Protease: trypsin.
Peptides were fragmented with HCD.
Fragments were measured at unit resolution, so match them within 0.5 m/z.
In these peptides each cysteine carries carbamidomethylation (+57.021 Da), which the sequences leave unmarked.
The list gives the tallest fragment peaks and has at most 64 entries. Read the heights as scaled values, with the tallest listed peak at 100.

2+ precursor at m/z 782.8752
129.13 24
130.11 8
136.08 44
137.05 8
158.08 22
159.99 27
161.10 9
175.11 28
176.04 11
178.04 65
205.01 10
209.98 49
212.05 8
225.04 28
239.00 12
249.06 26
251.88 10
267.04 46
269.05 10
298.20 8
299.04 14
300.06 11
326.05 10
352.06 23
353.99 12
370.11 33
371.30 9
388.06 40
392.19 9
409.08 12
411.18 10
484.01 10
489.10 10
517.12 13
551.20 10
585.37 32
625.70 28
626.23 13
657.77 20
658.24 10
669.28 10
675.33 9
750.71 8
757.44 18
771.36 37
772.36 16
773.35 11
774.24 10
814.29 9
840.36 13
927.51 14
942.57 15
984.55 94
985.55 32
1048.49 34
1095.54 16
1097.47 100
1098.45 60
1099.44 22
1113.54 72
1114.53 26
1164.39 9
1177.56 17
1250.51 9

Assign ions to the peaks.
* 388.06 = b3
* 1048.49 = y10
* 370.11 = b3-H2O
* 585.37 = y5
* 175.11 = y1
* 158.08 = y1-NH3
* 657.77 = y12^2
* 757.44 = y7
* 1177.56 = y11
* 517.12 = b4
* 489.10 = a4
* 371.30 = b3-H2O isotope
* 1164.39 = b11

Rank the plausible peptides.
  YSHEGSM[+15.9949]GDIALLR (confidence 99%)